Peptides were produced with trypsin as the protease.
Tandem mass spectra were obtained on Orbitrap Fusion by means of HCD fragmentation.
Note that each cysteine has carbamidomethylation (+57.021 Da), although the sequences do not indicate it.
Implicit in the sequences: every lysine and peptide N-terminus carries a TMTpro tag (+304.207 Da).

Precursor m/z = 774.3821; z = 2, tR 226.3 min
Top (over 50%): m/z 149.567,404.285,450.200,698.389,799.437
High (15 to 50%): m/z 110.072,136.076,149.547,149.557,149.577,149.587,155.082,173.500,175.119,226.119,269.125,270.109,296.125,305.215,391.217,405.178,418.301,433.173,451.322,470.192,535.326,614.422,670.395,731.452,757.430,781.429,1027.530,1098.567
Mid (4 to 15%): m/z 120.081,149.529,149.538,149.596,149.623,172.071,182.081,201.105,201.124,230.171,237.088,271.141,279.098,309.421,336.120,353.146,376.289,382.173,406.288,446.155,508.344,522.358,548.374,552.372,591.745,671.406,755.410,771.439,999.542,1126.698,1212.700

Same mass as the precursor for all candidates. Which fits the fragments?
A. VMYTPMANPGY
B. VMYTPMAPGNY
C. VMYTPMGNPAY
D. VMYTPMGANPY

It's B: VMYTPMAPGNY. Matching b and y ions: 8 for A, 10 for B, 6 for C and 6 for D.

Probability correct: 99%
Explained peaks: 182.081 = y(1), 296.125 = y(2), 353.146 = y(3), 450.200 = y(4), 404.285 = b(1), 535.326 = b(2), 698.389 = b(3), 799.437 = b(4), 1027.530 = b(6), 1098.567 = b(7), 279.098 = y(2)-NH3, 336.120 = y(3)-NH3, 433.173 = y(4)-NH3, 781.429 = b(4)-H2O, 376.289 = a(1), 670.395 = a(3), 771.439 = a(4), 226.119 = int(APG), 269.125 = int(PGN), 136.076 = immonium Y, 305.215 = tag ion